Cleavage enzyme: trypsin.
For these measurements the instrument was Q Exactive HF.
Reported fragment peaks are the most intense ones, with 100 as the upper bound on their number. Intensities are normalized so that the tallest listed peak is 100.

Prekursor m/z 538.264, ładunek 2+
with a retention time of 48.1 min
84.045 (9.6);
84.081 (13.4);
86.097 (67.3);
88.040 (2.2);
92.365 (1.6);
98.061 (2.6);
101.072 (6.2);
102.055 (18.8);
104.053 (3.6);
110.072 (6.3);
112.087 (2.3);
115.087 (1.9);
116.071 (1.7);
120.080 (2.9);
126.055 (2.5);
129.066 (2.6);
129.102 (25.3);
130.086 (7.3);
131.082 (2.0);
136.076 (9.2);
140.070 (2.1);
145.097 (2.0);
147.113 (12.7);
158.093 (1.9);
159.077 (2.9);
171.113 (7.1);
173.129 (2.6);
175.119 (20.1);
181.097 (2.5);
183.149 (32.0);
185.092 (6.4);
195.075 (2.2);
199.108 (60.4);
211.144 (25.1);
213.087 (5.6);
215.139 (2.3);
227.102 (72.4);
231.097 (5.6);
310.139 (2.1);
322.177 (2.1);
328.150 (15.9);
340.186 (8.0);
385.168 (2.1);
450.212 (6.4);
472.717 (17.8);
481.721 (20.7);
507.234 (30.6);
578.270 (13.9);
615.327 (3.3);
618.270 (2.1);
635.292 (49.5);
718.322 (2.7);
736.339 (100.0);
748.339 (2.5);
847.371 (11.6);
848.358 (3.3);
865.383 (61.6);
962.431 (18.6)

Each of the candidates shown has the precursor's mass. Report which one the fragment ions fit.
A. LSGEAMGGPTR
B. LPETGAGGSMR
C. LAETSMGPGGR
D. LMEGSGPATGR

The answer is B. How many b and y ions match? 3 for A, 11 for B, 3 for C and 3 for D.

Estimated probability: 99%
Peak identities: imm. E-H2O = 84.05, imm. L/I = 86.10, GA-CO internal = 101.07, imm. E = 102.06, imm. M = 104.05, imm. R-NH3 = 112.09, GA internal = 129.07, TG-CO internal = 131.08, y1-NH3 = 158.09, TG internal = 159.08, y1 = 175.12, a2 = 183.15, PE-CO internal = 199.11, b2 = 211.14, ET-H2O internal = 213.09, PE internal = 227.10, ET internal = 231.10, PET-H2O internal = 310.14, b3-H2O = 322.18, PET internal = 328.15, b3 = 340.19, PETG internal = 385.17, y4 = 450.21, y10-H2O(2+) = 472.72, y10(2+) = 481.72, y5 = 507.23, y6 = 578.27, y7-NH3 = 618.27, y7 = 635.29, y8-H2O = 718.32, y8 = 736.34, y9-H2O = 847.37, y9-NH3 = 848.36, y9 = 865.38, y10 = 962.43